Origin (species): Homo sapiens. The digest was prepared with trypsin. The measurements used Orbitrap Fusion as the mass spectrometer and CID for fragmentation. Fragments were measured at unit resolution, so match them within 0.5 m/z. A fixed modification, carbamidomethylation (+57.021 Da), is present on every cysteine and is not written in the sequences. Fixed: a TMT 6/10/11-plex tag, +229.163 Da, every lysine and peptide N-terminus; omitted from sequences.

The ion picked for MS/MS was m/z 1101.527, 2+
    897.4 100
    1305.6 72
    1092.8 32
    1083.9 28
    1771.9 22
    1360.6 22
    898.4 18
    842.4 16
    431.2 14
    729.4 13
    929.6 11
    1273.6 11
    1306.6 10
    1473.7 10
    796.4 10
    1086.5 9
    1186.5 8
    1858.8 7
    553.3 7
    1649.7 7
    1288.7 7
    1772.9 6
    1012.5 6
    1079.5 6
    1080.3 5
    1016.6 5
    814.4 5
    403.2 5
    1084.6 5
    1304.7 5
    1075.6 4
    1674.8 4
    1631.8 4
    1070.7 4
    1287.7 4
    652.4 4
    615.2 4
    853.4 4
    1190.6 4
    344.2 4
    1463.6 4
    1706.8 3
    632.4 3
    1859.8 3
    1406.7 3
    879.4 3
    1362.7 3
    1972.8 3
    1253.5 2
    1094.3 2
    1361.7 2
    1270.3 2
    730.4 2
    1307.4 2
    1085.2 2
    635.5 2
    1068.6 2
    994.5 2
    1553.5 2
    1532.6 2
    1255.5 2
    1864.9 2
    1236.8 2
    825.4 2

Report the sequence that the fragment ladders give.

The 2+ precursor at m/z 1101.527 corresponds to a neutral mass of 2201.039 Da.

The y-ion series, read from the C-terminus, with a start of 19.018 (water plus a proton):
y(n) 553.3: +534.3 = an unassigned stretch
y(n) 652.4: +99.1 = V
y(n) 796.4: +144.0 = maybe G + S; order not shown
y(n) 897.4: +101.0 = T
y(n) 1012.5: +115.1 = D
y(n) 1186.5: +174.0 = a mass that would fit S + S
y(n) 1273.6: +87.1 = S
y(n) 1360.6: +87.0 = S
y(n) 1473.7: +113.1 = L/I
y(n) 1674.8: +201.1 = maybe N + S; order not shown
y(n) 1771.9: +97.1 = P
y(n) 1858.8: +86.9 = S
Interval from the last y ion to the full peptide (MH+): 343.2 = N with the terminal +229.16

Take a proton (1.007) as the start and read the b series from the N-terminus:
b1 344.2: +343.2 = N with the terminal +229.16
b2 431.2: +87.0 = S
b4 615.2: +184.0 = maybe A + L/I, or P + S; order not shown
b5 729.4: +114.2 = N
b6 842.4: +113.0 = L/I
b7 929.6: +87.2 = S
b8 1016.6: +87.0 = S
b10 1190.6: +174.0 = a mass that would fit S + S
b11 1305.6: +115.0 = D
b12 1406.7: +101.1 = T
b13 1463.6: +56.9 = G
b(n) 1649.7: +186.1 = maybe W, or A + D, or E + G, or S + V; order not shown
b(n) 1706.8: +57.1 = G
b(n) 1864.9: +158.1 = maybe A + S, or G + T; order not shown
Last b ion to whole peptide (MH+, less water): 319.1 = maybe R + Y; order not shown

Between the cleavages of b 615.2 and y 1674.8, by the precursor mass: 86.9 = S
Between the cleavages of b 1463.6 and y 652.4, by the precursor mass: 87.1 = S

Partial sequence: NSPSNLSS(174.0 Da)DTGSVG(158.1 Da)(319.1 Da). I and L are not distinguished.

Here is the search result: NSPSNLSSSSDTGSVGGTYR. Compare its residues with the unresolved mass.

SS weighs 174.064, for the gap of 174.0.
GT weighs 158.069, for the gap of 158.1.
YR weighs 319.164, for the gap of 319.1.
Total: 2201.040 Da calculated, 2201.039 Da from the precursor.

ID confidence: 0.99
Matched peaks:
897.4 y9
1305.6 b11
1092.8 parent-H2O++
1771.9 y18
1360.6 y14
898.4 y9 isotope
842.4 b6
431.2 b2
729.4 b5
929.6 b7
1273.6 y13
1306.6 b11 isotope
1473.7 y15
796.4 y8
1086.5 b9-NH3
1186.5 y12
1858.8 y19
553.3 y5
1649.7 b15
1288.7 b11-NH3
1772.9 y18 isotope
1012.5 y10
1016.6 b8
814.4 a6
403.2 a2
1075.6 a9
1674.8 y17
1631.8 b15-H2O
1287.7 b11-H2O
652.4 y6
615.2 b4
1190.6 b10
344.2 b1
1463.6 b13
1706.8 b16
1859.8 y19 isotope
1406.7 b12
879.4 y9-H2O
1361.7 y14 isotope
730.4 b5 isotope
994.5 y10-H2O
1532.6 b14-H2O
1255.5 y13-H2O
1864.9 b18
825.4 b6-NH3